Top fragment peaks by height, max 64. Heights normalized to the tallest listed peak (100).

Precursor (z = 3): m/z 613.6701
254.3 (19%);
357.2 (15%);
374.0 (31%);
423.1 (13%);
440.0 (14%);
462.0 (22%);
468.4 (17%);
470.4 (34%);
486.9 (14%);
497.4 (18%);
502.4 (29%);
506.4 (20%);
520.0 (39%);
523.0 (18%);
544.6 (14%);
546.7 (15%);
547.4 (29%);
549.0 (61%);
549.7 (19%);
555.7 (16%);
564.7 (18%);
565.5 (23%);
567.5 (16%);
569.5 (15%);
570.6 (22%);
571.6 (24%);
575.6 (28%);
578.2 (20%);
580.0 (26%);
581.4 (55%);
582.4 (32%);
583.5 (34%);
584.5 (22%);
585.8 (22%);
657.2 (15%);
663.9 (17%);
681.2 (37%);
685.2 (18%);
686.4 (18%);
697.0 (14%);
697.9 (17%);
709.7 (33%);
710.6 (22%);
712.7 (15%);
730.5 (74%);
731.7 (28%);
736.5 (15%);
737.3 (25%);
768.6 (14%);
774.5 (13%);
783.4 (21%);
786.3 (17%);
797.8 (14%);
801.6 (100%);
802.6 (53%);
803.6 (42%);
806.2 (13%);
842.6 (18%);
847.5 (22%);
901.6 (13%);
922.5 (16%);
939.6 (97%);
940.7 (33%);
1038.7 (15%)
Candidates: {"RPDVLQDDVAEVKVQK": "99%"}
Formula: C79H135N23O27 | Calculated monoisotopic mass: 1837.9898 Da | Error: -0.7 ppm | Intensity explained: 39% | Neutral mass: 1837.988 Da
Explained peaks:
mz,ion
502.4,y4
730.5,y6
801.6,y7
686.4,y12^2
254.3,b2
468.4,b4
581.4,b5
939.6,b8
470.4,b8^2
1038.7,b9
520.0,b9^2
583.5,y5-H2O
731.7,y6 M+1
802.6,y7 M+1
940.7,b8 M+1

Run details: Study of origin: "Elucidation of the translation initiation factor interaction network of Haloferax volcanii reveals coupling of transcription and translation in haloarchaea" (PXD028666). Organism(s): Haloferax volcanii. The sample: material: cytoplasmic extract, nickel affinity eluate; extract: His6-tag co-affinity isolation, tryptic digest. The proteins had been digested by trypsin. Acquired on LTQ Orbitrap Velos with CID. Fragments were measured at unit resolution, so match them within 0.5 m/z.